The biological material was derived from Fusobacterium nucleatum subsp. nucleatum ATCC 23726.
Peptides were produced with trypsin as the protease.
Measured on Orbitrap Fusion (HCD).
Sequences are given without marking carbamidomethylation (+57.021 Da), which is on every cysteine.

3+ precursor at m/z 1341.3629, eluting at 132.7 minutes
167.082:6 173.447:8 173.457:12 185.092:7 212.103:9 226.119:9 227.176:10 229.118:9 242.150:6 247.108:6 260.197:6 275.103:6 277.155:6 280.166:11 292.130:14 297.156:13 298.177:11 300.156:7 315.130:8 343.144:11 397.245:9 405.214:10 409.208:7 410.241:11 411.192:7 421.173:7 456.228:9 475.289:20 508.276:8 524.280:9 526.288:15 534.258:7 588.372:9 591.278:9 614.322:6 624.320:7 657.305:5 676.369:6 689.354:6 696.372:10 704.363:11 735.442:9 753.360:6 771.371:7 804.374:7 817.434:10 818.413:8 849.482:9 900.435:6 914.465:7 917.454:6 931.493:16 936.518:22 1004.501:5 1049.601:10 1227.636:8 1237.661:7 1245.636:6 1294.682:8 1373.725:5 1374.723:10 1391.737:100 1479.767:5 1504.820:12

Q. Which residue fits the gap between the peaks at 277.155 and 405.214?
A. Gap of 128.059 observed, consistent with residue mass 128.059 for glutamine (Q).

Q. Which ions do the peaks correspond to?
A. y2 = 260.197, y4 = 475.289, y5 = 588.372, y6 = 735.442, y7 = 849.482, y8 = 936.518, y9 = 1049.601, y11 = 1237.661, y12 = 1294.682, y13 = 1391.737, y13^2+ = 696.372, y14 = 1504.820, b2 = 277.155, b3 = 405.214, b4 = 534.258, b5 = 591.278, b6 = 704.363, b8 = 931.493, b11 = 1227.636, y13-H2O = 1373.725, y13-NH3 = 1374.723, b8-NH3 = 914.465, a6 = 676.369, internal PS-H2O = 167.082, internal PS = 185.092, internal NP = 212.103, internal PQ = 226.119, internal IL = 227.176, internal VE = 229.118, internal LQ = 242.150, internal PSI-H2O = 280.166, internal YQ = 292.130, internal PQA = 297.156, internal PSI = 298.177, internal EGI = 300.156, internal QEG = 315.130, internal PGGM = 343.144, internal PSIV = 397.245, internal PQAL = 410.241, internal EYQ = 421.173, internal PGGML = 456.228, internal PSIVE = 526.288, internal PSIVEY = 689.354

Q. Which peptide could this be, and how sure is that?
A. YLQEGILNPQALMTEPSIVEYQLPGGMLSNFLSQLK - high, 99%

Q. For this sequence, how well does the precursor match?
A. Taking 1341.3600 as the calculated m/z, the error equals +2.2 ppm.

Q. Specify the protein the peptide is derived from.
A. HMGL-like protein (oadA, D5RB19), residues 277 to 312.

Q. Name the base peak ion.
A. The m/z 1391.737 peak is y13, meaning the last 13 residues (PGGMLSNFLSQLK), charge 1+.

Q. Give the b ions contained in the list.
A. b2, b3, b4, b5, b6, b8 and b11.